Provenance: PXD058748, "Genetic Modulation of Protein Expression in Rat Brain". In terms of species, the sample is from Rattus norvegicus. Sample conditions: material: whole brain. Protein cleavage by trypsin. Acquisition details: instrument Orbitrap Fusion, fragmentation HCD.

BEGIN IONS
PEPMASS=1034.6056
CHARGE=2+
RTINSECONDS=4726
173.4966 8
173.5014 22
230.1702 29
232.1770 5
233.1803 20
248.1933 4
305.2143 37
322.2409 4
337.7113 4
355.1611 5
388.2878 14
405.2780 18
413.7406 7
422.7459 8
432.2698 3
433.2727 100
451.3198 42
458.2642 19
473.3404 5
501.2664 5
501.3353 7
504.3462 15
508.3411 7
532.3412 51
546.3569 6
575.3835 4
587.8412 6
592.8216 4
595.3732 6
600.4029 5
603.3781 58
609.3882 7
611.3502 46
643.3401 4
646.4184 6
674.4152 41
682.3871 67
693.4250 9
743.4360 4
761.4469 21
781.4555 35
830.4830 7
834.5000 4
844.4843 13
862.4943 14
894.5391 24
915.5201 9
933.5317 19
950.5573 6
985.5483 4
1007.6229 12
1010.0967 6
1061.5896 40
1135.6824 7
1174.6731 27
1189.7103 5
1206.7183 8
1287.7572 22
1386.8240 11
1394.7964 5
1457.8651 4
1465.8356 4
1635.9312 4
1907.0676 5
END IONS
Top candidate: [TMTpro]-QVAASTAQLLVAC[Carbamidomethyl]K[TMTpro], probability 99%
Modifications: a TMTpro tag on the N-terminus, carbamidomethylation on C13 and a TMTpro tag on K14
Chemical formula: C78[13C]14H160N20[15N]4O26S
Monoisotopic mass: 2067.2007 Da
Precursor error: -2.0 ppm
Explained intensity: 75%
Cleavages seen: 13 of 13
Observed mass: 2067.197 Da
Ion assignments: 451.32 y1 +K[TMTpro]; 611.35 y2 +C[Carbamidomethyl]; 682.39 y3 +A; 781.46 y4 +V; 894.54 y5 +L; 1007.62 y6 +L; 1135.68 y7 +Q; 1206.72 y8 +A; 1394.80 y10 +ST; 1465.84 y11 +A; 1635.93 y13 +VA; 433.27 b1 +[TMTpro]-Q; 532.34 b2 +V; 603.38 b3 +A; 674.42 b4 +A; 761.45 b5 +S; 862.49 b6 +T; 933.53 b7 +A; 1061.59 b8 +Q; 1174.67 b9 +L; 1287.76 b10 +L; 1386.82 b11 +V; 1457.87 b12 +A; 743.44 b5-H2O; 844.48 b6-H2O; 915.52 b7-H2O; 405.28 a1; 504.35 a2; 575.38 a3; 646.42 a4; 834.50 a6; 305.21 cleaved tag